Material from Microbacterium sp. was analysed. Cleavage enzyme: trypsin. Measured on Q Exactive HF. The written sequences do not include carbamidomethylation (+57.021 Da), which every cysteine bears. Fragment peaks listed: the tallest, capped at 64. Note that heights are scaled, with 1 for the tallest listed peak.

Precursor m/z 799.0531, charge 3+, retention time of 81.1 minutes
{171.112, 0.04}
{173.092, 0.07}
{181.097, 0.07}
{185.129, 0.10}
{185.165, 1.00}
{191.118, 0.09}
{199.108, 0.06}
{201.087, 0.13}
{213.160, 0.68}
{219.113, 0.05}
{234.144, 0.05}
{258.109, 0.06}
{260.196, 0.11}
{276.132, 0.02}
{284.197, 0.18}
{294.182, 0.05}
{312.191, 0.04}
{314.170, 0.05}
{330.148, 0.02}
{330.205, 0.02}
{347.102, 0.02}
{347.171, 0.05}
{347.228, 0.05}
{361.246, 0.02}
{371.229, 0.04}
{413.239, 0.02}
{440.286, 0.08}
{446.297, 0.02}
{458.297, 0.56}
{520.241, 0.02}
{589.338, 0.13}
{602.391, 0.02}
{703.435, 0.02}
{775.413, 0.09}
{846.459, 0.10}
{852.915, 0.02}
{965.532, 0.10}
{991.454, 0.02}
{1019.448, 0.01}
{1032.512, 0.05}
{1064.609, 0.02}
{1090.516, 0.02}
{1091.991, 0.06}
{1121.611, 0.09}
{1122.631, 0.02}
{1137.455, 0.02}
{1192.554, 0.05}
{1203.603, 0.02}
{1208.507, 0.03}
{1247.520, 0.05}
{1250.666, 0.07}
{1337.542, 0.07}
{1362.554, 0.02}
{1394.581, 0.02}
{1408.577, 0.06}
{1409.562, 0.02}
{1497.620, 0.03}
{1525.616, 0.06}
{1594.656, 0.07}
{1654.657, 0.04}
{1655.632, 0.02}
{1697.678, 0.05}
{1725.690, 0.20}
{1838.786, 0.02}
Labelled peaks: 171.112 = internal PT-CO; 173.092 = internal AE-CO; 181.097 = internal PT-H2O; 185.129 = internal LA; 185.165 = a(2); 199.108 = internal PT; 201.087 = internal AE; 213.160 = b(2); 258.109 = internal GEA; 260.196 = y(2); 284.197 = b(3); 294.182 = internal PTL-H2O; 312.191 = internal PTL; 314.170 = internal LAE; 330.148 = internal MPT; 347.102 = internal CGE; 361.246 = y(3); 413.239 = b(4); 440.286 = y(4)-H2O; 458.297 = y(4); 589.338 = y(5); 775.413 = y(6); 846.459 = y(7); 852.915 = y(15)++; 1032.512 = y(9); 1090.516 = b(10); 1091.991 = y(19)++; 1192.554 = y(10); 1203.603 = b(11)
Proposed peptide: VLAEYDGDRALCGEAWMPTLK (almost certain, 99%)
Molecular formula: C105H163N27O33S2
Calculated monoisotopic mass: 2394.1348 Da
Error: +1.1 ppm
Bond coverage: 13 of 20
Order taken from the database: V1-L2, Y5-D6, G7-A10, G13-E14, L20-K21
Another precursor seems to contribute: AFQEGVDFTGVVLSK (2+, m/z 798.92): 219.113 = b(2); 234.144 = y(2); 347.171 = b(3); 347.228 = y(3); 446.297 = y(4); 602.391 = y(6); 703.435 = y(7); 965.532 = y(9); 1250.666 = y(12)